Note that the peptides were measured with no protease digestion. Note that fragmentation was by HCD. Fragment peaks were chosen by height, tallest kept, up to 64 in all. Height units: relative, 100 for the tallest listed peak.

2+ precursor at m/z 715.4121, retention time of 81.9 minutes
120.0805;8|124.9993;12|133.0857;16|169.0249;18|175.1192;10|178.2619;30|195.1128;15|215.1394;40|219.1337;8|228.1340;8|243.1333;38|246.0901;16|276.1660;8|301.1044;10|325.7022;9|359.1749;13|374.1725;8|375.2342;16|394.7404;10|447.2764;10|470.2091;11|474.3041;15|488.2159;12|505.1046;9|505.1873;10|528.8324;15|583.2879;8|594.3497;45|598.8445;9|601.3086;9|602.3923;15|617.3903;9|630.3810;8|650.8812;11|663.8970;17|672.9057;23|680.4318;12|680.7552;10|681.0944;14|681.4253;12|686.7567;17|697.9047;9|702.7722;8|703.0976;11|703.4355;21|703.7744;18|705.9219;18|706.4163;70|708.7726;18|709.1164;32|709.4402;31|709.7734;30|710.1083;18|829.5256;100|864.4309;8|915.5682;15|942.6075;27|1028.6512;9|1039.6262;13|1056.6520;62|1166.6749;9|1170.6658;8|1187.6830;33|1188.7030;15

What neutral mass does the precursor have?
(m/z − 1.00728) × 2 = 1428.810 Da.

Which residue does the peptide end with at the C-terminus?
R, that is, arginine.

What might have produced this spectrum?
ELMNILNKVVTR
Estimated confidence: 0.99

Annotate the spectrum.
175.1192: y1+ | 215.1394: a2+ | 228.1340: int(NI) | 243.1333: b2+ | 246.0901: int(MN) | 276.1660: y2+ | 359.1749: int(LMN) | 374.1725: b3+ | 375.2342: y3+ | 470.2091: b4-H2O+ | 474.3041: y4+ | 488.2159: b4+ | 528.8324: y9++ | 583.2879: b5-H2O+ | 594.3497: y10++ | 601.3086: b5+ | 602.3923: y5+ | 650.8812: y11++ | 706.4163: precursor-H2O++ | 829.5256: y7+ | 942.6075: y8+ | 1039.6262: y9-NH3+ | 1056.6520: y9+ | 1170.6658: y10-NH3+ | 1187.6830: y10+

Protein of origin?
Calpain small subunit 1 (CAPNS1, P04632), residues 119 to 130.

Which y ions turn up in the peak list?
y1, y2, y3, y4, y5, y7, y8, y9, y10 and y11.